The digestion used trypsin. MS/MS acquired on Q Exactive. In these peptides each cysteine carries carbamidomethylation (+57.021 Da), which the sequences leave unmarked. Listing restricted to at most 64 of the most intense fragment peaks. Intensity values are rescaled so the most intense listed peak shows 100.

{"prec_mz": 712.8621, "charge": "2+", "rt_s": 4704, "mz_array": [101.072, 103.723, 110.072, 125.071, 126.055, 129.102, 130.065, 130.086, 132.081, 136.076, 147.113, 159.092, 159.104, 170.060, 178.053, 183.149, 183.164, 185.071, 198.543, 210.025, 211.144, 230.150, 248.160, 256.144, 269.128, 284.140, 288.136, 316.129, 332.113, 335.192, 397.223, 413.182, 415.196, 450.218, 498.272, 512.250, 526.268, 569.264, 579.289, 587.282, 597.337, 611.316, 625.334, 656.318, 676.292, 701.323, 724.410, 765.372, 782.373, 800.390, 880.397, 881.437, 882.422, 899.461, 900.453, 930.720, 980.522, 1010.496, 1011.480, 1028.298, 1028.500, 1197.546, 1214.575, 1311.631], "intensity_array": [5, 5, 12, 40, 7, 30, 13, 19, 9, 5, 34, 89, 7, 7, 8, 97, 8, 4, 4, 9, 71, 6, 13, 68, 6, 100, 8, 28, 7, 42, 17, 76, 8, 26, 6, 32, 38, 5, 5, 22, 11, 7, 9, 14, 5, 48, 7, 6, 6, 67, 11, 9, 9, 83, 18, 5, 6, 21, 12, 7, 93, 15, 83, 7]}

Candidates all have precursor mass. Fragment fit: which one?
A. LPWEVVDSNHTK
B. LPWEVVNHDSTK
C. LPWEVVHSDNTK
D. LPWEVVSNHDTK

Choice B (LPWEVVNHDSTK). Count the b and y ions that match: 14 for A, 17 for B, 14 for C and 14 for D.

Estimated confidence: 99%
Peak annotations: 110.072 is immonium H; 129.102 is y1-H2O; 130.086 is y1-NH3; 147.113 is y1; 159.092 is immonium W; 183.149 is a2; 211.144 is b2; 230.150 is y2-H2O; 248.160 is y2; 256.144 is int. PW-CO; 284.140 is int. PW; 288.136 is int. WE-CO; 316.129 is int. WE; 335.192 is y3; 397.223 is b3; 413.182 is int. PWE; 415.196 is int. WEV; 450.218 is y4; 498.272 is a4; 512.250 is int. PWEV; 526.268 is b4; 569.264 is y5-H2O; 587.282 is y5; 597.337 is a5; 611.316 is int. PWEVV; 625.334 is b5; 656.318 is y11^2; 701.323 is y6; 724.410 is b6; 782.373 is y7-H2O; 800.390 is y7; 881.437 is y8-H2O; 882.422 is y8-NH3; 899.461 is y8; 1010.496 is y9-H2O; 1011.480 is y9-NH3; 1028.500 is y9; 1197.546 is y10-NH3; 1214.575 is y10; 1311.631 is y11